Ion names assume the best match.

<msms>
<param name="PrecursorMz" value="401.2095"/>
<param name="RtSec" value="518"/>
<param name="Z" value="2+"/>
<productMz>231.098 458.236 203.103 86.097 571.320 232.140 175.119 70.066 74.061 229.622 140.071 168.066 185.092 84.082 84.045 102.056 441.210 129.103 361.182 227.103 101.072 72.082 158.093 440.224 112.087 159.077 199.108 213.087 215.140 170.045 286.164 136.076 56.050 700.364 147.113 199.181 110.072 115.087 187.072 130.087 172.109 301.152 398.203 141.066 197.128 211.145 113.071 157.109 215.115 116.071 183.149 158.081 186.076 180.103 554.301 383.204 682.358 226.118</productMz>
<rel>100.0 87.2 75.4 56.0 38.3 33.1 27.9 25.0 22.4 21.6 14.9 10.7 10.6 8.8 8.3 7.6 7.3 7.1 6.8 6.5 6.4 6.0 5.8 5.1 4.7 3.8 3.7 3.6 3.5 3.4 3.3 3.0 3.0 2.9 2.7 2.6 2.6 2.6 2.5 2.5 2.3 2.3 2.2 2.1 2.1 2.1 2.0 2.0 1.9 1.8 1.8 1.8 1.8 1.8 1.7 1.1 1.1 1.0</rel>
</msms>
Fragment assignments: 175.119 y1, 232.140 y2, 361.182 y3, 458.236 y4, 229.622 y4++, 571.320 y5, 286.164 y5++, 700.364 y6, 231.098 b2, 157.109 y1-H2O, 158.093 y1-NH3, 215.115 y2-NH3, 440.224 y4-H2O, 441.210 y4-NH3, 682.358 y6-H2O, 213.087 b2-H2O, 74.061 a1, 203.103 a2, 159.077 internal EG-CO, 183.149 internal LP-CO, 187.072 internal EG, 199.108 internal PE-CO, 211.145 internal LP, 227.103 internal PE, 70.066 immonium P, 84.045 immonium E-H2O, 86.097 immonium L/I, 102.056 immonium E, 112.087 immonium R-NH3
Best match: TELPEGR 99%
Elemental formula: C33H56N10O13
Intensity explained: 83%
Cleavages seen: 6 of 6
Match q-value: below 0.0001

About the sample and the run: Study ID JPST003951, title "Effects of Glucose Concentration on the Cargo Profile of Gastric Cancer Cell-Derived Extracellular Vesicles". Sample species: Mus musculus. Recorded for this sample: strain: GAN-KP gastric cancer cells; material: extracellular vesicles from conditioned medium. Digested with trypsin. The mass spectrometer used for acquisition was Q Exactive.